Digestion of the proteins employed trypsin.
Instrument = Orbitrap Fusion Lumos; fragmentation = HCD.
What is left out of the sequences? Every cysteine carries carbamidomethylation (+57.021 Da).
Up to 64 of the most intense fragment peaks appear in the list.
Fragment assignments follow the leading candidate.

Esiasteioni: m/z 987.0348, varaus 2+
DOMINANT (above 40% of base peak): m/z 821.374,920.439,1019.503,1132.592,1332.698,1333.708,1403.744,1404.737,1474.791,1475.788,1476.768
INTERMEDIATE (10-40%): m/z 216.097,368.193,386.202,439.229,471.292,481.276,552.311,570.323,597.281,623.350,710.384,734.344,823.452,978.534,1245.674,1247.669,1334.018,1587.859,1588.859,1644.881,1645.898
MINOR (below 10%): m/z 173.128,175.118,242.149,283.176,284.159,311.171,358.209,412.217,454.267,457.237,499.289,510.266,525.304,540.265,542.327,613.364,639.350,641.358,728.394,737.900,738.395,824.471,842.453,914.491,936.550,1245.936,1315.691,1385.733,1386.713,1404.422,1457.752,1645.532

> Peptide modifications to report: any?
None.

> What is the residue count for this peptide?
20 residues.

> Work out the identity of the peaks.
y1 +R 175.118 | y4 +AYM 540.265 | y5 +G 597.281 | y6 +H 734.344 | y7 +S 821.374 | y8 +V 920.439 | y9 +V 1019.503 | y10 +L 1132.592 | y11 +I 1245.674 | y11 2+ 623.350 | y12 +S 1332.698 | y13 +A 1403.744 | y14 +A 1474.791 | y14 2+ 737.900 | y15 +L 1587.859 | y16 +G 1644.881 | b3 +GGT 216.097 | b5 +LG 386.202 | b6 +L 499.289 | b7 +A 570.323 | b8 +A 641.358 | b9 +S 728.394 | y12-NH3 1315.691 | y13-H2O 1385.733 | y13-NH3 1386.713 | y14-NH3 1457.752 | b4-H2O 311.171 | b5-H2O 368.193 | b6-H2O 481.276 | b7-H2O 552.311 | b9-H2O 710.384 | b10-H2O 823.452 | b11-H2O 936.550 | a5 358.209 | a6 471.292 | a7 542.327 | a8 613.364 | parent-NH3 2+ 978.534 | internal GLA 242.149 | y14 2+ isotope 738.395 | y12 isotope 1333.708 | y13 isotope 1404.737 | y14 isotope 1475.788 | y15 isotope 1588.859 | y16 isotope 1645.898

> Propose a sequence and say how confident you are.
{"GGTLGLAASILVVSHGAYMR": 0.99}